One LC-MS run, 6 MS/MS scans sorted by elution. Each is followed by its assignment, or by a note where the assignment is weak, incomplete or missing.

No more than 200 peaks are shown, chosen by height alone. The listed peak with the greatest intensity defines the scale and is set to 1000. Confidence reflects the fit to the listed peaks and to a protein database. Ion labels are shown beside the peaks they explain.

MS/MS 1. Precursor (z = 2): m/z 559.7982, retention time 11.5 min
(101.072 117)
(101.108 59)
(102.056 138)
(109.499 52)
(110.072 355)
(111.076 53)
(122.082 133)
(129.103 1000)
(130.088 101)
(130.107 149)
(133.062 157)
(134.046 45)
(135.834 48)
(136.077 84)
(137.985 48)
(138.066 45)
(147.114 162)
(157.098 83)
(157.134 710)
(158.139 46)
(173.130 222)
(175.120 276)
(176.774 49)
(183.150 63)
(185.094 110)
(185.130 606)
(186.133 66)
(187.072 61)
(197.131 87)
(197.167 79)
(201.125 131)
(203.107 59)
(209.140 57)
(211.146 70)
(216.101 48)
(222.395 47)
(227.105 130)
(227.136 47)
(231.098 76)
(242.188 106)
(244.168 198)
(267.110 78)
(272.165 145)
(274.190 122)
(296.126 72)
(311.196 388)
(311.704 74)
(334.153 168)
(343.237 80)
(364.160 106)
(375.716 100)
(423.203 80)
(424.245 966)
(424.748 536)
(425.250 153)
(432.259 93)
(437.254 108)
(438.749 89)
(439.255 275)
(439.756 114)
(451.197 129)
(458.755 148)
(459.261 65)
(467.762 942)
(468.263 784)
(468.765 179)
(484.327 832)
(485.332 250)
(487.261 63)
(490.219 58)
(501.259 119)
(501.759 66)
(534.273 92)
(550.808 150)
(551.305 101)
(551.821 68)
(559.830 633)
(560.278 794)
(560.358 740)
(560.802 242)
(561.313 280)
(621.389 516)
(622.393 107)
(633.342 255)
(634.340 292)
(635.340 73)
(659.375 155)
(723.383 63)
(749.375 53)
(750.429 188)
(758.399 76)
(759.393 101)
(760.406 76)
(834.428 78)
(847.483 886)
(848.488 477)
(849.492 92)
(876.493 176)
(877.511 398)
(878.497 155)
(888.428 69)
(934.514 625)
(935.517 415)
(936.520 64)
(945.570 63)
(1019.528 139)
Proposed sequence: none found

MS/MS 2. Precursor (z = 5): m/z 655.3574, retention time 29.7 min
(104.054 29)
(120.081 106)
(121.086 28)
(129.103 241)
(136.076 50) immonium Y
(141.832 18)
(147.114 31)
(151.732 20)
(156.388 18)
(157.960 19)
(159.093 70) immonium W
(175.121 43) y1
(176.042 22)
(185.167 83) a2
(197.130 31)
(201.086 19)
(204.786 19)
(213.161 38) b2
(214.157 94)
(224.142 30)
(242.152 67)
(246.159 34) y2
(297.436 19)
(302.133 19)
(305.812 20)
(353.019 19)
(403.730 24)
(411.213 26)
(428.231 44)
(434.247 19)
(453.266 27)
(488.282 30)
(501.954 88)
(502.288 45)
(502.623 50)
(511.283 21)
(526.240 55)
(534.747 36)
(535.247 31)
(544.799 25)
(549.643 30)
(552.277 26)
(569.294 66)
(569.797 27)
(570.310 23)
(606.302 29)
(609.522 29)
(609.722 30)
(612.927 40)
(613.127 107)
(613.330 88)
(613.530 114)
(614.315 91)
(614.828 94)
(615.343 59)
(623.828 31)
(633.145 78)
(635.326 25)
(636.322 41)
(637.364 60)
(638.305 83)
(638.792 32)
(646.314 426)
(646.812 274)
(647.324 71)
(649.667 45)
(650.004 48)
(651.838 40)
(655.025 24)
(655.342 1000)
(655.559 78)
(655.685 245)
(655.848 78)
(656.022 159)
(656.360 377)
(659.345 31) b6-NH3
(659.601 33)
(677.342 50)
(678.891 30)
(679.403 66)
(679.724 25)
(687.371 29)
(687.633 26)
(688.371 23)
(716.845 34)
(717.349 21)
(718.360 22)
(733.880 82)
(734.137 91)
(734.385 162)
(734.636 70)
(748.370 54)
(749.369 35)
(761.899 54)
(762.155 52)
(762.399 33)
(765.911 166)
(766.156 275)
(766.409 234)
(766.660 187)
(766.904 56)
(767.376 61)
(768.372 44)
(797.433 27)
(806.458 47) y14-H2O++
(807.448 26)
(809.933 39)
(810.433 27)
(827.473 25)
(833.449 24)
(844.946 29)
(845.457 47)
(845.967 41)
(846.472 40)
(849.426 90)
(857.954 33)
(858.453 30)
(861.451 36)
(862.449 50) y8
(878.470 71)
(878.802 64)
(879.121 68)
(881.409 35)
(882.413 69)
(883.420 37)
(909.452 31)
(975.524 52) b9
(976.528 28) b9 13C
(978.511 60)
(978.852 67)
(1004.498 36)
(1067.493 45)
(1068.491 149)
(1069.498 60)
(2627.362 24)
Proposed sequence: LVNVYSGEILEGQAVAVWRGRIAYVGPEAR (confidence 0.60); anything else (confidence 0.40)

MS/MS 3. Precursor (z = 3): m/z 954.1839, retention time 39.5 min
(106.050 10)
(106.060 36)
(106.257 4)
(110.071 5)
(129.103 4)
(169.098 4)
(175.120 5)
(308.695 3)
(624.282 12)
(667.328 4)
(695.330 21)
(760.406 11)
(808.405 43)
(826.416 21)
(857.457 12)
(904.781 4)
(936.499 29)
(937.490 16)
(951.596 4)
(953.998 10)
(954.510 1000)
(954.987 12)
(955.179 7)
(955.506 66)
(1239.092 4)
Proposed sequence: unidentified

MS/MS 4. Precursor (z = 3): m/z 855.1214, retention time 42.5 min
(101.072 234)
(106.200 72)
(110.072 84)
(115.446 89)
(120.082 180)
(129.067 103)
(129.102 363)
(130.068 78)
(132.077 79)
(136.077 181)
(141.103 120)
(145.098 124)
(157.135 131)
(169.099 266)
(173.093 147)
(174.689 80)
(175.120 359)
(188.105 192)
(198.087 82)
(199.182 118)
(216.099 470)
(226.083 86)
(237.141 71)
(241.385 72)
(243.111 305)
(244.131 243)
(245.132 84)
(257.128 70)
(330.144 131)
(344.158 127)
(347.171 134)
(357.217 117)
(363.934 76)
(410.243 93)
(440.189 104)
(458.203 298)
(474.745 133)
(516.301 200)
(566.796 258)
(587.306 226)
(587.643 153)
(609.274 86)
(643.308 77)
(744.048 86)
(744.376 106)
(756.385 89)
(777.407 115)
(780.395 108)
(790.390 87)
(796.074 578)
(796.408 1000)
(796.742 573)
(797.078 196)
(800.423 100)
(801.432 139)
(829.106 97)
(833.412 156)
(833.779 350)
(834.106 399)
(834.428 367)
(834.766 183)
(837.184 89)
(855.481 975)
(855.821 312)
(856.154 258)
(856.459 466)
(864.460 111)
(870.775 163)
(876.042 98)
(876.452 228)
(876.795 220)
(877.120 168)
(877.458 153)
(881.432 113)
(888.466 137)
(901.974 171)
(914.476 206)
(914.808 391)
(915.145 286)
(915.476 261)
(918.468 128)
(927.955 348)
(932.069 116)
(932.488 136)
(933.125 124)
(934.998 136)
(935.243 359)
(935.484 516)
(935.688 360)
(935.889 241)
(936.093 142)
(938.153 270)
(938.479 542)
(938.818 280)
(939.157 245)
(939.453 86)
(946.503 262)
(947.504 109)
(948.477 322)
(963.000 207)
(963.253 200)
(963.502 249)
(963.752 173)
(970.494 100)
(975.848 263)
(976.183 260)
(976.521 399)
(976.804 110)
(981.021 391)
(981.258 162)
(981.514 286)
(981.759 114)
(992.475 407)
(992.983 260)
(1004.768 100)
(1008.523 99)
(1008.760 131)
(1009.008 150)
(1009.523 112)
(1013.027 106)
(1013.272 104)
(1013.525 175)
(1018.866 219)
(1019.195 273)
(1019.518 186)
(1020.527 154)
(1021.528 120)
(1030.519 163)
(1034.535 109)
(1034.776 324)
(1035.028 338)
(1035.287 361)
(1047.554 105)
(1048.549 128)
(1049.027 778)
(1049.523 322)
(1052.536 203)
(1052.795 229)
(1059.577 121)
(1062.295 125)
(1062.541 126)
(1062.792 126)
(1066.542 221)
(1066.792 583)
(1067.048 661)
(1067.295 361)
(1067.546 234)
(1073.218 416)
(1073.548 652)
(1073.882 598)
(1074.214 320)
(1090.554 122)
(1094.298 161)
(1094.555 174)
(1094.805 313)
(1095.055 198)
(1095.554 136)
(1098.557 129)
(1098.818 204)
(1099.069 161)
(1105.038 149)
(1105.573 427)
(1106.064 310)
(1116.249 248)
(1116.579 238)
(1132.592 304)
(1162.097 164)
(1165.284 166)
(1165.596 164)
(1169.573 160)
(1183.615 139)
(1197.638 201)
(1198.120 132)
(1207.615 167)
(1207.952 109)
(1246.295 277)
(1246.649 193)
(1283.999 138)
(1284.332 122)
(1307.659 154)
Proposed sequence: unknown

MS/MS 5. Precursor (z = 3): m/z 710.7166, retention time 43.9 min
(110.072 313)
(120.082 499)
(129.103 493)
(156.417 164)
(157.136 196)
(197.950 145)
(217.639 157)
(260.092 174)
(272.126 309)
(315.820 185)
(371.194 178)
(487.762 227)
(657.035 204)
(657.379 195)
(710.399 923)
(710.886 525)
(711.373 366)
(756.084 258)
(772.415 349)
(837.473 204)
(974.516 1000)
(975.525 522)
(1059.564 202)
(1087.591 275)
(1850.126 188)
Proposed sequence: no confident match

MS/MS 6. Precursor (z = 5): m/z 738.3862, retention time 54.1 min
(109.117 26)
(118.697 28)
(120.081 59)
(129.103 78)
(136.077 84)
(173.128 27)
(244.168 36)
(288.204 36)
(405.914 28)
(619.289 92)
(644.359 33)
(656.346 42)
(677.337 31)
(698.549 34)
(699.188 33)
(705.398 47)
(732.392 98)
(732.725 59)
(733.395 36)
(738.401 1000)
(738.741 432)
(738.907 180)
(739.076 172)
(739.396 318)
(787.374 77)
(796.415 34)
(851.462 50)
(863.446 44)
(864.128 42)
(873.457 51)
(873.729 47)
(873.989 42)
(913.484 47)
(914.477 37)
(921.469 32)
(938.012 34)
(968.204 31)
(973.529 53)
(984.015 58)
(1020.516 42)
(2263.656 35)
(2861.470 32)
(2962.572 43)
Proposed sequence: unidentified

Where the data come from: Species sampled: Acididesulfobacillus acetoxydans. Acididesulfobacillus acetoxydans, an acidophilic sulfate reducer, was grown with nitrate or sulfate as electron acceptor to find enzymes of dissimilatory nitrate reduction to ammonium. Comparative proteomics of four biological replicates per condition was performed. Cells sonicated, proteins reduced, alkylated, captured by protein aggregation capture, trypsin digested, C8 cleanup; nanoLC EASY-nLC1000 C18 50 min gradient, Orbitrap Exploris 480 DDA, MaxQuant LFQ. Peptides were produced with trypsin as the protease. Fragmentation: HCD; instrument: Orbitrap Exploris 480.